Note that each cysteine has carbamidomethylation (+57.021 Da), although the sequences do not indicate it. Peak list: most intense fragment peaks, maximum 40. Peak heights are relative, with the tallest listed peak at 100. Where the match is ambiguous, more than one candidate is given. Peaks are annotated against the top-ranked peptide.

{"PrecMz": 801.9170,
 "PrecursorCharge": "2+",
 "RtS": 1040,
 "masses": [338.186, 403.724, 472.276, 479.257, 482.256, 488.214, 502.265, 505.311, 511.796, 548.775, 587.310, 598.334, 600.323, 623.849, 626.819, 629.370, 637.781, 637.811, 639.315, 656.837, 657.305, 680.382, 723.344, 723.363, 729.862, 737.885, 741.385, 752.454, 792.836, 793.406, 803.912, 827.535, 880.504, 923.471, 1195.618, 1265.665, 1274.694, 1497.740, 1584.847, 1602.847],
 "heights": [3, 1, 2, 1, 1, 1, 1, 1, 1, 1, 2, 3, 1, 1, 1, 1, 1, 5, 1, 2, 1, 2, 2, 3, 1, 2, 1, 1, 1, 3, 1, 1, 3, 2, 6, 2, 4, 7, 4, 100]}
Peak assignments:
y2 338.186
y5 680.382
y7 880.504
y12^2 737.885
b8 923.471
b11 1265.665
precursor-17^2 793.406
precursor 1602.847
Proposed peptide: KNDEHVSLVKDYR
Confidence: probable, 90%
PTMs: none
Precursor error: +2.0 ppm
Share of listed intensity explained: 64%
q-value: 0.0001

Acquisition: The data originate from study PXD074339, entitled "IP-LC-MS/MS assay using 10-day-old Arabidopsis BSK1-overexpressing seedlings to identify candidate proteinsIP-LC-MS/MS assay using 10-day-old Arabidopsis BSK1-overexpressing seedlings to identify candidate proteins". Sample organism: Arabidopsis thaliana. Sample details: material: seedlings; time: 10 days; extract: anti-GFP immunoprecipitation. The peptides result from digestion with trypsin. Instrument: timsTOF Pro (fragmentation by CID).